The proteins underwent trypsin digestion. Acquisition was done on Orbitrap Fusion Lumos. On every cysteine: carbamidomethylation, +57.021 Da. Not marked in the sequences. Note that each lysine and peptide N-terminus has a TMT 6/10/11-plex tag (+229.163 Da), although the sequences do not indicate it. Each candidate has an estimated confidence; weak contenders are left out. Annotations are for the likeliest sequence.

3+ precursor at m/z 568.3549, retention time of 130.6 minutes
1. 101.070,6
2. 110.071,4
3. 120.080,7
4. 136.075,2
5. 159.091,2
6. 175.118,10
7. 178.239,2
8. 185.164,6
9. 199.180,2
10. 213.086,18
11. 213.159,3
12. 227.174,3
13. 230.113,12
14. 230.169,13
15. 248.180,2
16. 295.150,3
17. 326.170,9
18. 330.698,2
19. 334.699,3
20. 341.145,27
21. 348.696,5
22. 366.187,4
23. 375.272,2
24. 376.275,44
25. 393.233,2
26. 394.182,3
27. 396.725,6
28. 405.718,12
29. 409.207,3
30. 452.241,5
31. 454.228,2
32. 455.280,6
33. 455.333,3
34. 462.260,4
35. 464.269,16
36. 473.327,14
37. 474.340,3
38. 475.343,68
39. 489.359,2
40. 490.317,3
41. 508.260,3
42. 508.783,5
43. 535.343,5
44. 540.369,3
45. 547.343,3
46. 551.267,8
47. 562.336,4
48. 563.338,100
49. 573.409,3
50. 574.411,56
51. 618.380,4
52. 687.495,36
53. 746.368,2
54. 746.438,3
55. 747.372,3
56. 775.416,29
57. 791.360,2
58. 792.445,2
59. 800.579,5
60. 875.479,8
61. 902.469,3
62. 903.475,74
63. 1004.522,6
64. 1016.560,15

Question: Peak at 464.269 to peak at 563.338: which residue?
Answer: The spacing comes out at 99.069. That corresponds to valine (V), residue mass 99.068.

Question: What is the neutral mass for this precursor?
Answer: That works out to 1702.043 Da: (m/z − 1.00728) × 3.

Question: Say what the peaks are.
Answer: 376.28: y1 +K | 475.34: y2 +V | 574.41: y3 +V | 687.50: y4 +L | 800.58: y5 +I | 393.23: b1 +Y | 464.27: b2 +A | 563.34: b3 +V | 775.42: b5 +PD | 903.48: b6 +Q | 1016.56: b7 +I | 535.34: a3 | 875.48: a6 | 185.16: internal LV-CO | 199.18: internal IL-CO | 213.09: internal PD | 213.16: internal LV | 227.17: internal IL | 341.15: internal PDQ | 454.23: internal PDQI | 101.07: immonium Q | 136.08: immonium Y | 230.17: tag ion

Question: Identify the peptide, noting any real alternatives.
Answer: YAVPDQILVVK
Probability correct: 99%